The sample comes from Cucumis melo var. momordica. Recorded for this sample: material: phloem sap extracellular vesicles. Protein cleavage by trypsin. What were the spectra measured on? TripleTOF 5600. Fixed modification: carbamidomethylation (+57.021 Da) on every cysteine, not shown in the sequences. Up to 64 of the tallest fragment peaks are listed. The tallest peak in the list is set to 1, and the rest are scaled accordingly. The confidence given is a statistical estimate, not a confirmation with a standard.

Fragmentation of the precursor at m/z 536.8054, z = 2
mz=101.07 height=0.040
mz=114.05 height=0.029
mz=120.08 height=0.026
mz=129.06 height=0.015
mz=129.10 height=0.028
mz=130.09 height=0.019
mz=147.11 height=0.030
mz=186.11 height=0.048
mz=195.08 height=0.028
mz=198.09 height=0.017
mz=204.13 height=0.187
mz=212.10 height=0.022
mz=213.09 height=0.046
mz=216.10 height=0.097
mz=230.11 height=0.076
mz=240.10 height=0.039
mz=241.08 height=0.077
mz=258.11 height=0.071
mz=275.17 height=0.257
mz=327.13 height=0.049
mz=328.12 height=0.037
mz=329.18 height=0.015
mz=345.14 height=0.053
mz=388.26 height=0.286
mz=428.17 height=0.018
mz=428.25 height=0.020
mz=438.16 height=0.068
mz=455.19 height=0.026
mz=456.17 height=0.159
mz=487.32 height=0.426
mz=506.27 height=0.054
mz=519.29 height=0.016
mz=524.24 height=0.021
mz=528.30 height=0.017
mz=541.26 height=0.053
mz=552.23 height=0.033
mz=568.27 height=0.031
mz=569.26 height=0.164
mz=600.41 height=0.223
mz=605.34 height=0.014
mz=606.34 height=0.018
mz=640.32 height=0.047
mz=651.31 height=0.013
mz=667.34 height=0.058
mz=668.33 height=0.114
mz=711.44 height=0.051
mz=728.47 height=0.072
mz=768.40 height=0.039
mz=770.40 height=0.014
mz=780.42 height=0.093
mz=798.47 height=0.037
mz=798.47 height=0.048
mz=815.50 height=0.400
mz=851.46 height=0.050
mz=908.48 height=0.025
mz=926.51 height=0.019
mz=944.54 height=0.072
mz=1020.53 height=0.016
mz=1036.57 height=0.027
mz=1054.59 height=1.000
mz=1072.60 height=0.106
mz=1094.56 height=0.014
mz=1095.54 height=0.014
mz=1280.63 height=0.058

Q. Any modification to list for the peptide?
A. No, none.

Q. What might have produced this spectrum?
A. QESQIVLAGK (prob. 99%)

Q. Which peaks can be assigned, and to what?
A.
487.32  y5
815.50  y8
388.26  y4
275.17  y3
600.41  y6
204.13  y2
569.26  b5-NH3
456.17  b4-NH3
668.33  b6-NH3
1072.60  precursor
216.10  int SQ
780.42  b7-H2O
241.08  b2-NH3
230.11  a2
944.54  y9
728.47  y7
258.11  b2
667.34  b6-H2O
345.14  b3
711.44  y7-NH3
851.46  b8-H2O
327.13  b3-H2O
798.47  y8-NH3
101.07  a1
240.10  b2-H2O
328.12  b3-NH3
568.27  b5-H2O
147.11  y1
129.10  y1-H2O
455.19  b4-H2O
908.48  b9-H2O
428.25  int SQIV
130.09  y1-NH3
198.09  int SQ-H2O
329.18  int SQI

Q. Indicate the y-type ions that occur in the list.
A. y1, y2, y3, y4, y5, y6, y7, y8 and y9.